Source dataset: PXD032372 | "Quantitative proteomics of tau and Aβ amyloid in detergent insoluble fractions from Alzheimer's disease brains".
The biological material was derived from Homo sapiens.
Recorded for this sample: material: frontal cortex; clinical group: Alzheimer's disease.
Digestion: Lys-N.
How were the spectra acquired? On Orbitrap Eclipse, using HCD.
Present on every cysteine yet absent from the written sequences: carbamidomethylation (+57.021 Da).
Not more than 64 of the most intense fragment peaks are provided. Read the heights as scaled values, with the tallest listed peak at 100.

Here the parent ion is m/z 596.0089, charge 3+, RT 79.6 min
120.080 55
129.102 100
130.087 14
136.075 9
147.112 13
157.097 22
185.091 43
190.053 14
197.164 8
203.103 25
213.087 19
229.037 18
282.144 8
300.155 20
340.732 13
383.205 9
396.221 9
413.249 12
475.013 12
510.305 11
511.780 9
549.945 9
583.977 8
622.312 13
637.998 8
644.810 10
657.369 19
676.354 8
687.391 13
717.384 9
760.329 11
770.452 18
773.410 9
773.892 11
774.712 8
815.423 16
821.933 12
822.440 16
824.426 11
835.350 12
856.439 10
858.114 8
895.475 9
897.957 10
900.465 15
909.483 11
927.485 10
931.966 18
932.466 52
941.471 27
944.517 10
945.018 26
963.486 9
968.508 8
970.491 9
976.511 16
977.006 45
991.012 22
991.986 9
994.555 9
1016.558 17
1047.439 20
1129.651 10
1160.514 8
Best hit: KAVNPFLADVDKLKLD
Assignment confidence: good
Elemental formula: C82H136N20O24 | Theoretical neutral mass: 1785.0036 Da | Precursor error: +0.7 ppm | Matched intensity: 16% | Bond coverage: 4 of 15 | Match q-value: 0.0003 | Protein's organism: Homo sapiens | Order taken from the database: K1-N4, A8-D16
Matched peaks: 120.08 Imm-F, 396.22 b4-NH3, 413.25 b4, 510.31 b5, 657.37 b6, 687.39 y12²⁺, 770.45 b7, 1016.56 y9, 1129.65 y10